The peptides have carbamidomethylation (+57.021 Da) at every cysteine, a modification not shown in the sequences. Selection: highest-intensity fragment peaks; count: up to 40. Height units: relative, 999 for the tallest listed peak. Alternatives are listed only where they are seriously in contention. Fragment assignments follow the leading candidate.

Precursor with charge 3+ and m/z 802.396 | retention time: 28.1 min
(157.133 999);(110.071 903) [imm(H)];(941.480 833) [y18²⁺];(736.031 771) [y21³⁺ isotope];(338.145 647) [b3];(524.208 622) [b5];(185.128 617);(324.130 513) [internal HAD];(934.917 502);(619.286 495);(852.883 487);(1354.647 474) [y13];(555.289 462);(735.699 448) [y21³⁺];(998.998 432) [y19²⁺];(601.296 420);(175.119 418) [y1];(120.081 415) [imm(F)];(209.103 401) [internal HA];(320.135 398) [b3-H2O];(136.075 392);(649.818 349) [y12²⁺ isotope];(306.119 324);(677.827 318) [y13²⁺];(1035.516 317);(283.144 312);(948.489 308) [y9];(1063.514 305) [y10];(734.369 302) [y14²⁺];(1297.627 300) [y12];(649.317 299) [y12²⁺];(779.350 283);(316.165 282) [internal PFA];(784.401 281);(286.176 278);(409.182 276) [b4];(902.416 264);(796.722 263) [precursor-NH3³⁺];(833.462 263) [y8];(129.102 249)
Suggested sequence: AEHADPFAVLGPHDDGQGGVFIR, probability 90%
Intensity explained: 61%
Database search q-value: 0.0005
Stretches of unproven order: A1-E2, P6-V9, P12-H13, G16-I22

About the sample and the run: Experimental condition: material: biological traces on historical clothing; extract: SDS-PAGE single band, trypsin digest. Proteolytic enzyme: trypsin. Spectra from Orbitrap Astral.